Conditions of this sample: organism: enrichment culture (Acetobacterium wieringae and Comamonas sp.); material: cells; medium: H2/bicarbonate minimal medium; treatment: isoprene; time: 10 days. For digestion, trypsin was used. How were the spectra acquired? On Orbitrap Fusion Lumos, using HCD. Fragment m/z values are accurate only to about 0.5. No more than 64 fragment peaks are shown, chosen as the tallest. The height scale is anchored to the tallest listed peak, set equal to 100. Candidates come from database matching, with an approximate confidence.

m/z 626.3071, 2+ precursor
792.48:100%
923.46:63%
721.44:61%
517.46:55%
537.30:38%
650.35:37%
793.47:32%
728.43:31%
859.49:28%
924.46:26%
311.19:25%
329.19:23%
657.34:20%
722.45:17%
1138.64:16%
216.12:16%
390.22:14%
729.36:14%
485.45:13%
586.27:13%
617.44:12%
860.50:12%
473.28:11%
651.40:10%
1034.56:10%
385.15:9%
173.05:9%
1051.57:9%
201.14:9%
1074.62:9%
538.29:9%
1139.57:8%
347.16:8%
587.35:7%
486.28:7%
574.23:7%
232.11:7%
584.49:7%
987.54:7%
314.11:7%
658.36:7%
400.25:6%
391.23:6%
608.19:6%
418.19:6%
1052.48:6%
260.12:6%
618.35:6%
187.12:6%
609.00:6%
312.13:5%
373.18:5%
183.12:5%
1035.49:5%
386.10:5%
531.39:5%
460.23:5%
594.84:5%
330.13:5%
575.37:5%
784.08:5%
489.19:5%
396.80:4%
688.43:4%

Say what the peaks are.
390.22,y3
537.30,y4
650.35,y5
721.44,y6
792.48,y7
396.80,y7++
923.46,y8
1051.57,y9
1138.64,y10
201.14,b2
329.19,b3
460.23,b4
531.39,b5
373.18,y3-NH3
1034.56,y9-NH3
517.46,y9-H2O++
183.12,b2-H2O
311.19,b3-H2O
173.05,a2
617.44,p-H2O++
538.29,y4 isotope
651.40,y5 isotope
722.45,y6 isotope
793.47,y7 isotope
924.46,y8 isotope
1035.49,y9-NH3 isotope
1052.48,y9 isotope
1139.57,y10 isotope

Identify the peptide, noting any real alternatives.
LSQMAAIM[Oxidation]NEK (99%)